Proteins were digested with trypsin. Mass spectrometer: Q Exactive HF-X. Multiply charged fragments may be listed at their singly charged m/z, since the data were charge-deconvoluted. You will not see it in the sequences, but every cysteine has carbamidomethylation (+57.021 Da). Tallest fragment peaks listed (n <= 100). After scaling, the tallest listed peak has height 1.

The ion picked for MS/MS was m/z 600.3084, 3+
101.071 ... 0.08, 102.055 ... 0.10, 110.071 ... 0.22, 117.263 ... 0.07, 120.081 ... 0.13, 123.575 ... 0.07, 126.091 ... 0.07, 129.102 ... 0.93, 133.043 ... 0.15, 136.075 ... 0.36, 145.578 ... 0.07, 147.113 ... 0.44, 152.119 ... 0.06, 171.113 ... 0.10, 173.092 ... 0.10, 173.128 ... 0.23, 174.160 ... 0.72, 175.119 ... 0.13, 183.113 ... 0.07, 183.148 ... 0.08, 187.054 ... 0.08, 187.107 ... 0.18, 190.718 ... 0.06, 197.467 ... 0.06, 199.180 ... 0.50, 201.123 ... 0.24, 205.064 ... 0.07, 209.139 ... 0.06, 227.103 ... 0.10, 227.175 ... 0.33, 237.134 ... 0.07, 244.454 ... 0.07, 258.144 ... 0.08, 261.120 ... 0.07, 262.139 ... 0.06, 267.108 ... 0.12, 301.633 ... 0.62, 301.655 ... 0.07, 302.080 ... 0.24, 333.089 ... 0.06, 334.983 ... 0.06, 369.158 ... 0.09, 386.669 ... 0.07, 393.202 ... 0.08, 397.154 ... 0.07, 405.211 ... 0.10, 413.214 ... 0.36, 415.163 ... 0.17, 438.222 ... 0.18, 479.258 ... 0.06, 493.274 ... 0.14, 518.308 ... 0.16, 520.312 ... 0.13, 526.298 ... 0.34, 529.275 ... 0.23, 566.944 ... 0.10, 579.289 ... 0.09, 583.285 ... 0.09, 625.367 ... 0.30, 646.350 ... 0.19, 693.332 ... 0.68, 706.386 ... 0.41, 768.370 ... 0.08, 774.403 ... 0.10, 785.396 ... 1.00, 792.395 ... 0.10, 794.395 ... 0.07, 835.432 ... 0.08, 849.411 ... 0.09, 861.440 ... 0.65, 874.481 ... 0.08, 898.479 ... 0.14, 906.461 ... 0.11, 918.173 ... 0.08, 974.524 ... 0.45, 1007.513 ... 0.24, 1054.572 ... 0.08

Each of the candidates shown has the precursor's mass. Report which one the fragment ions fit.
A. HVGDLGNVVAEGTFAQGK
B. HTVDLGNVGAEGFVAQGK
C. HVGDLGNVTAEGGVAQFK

Select C (HVGDLGNVTAEGGVAQFK).

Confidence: high
Explained peaks: 147.11 y1; 493.27 y4; 706.39 y7; 835.43 y8; 906.46 y9; 1007.51 y10; 237.13 b2; 579.29 b6; 693.33 b7; 792.40 b8; 129.10 y1-H2O; 405.21 y3-NH3; 438.22 b9-H2O++; 209.14 a2; 101.07 immonium Q; 102.06 immonium E; 110.07 immonium H; 120.08 immonium F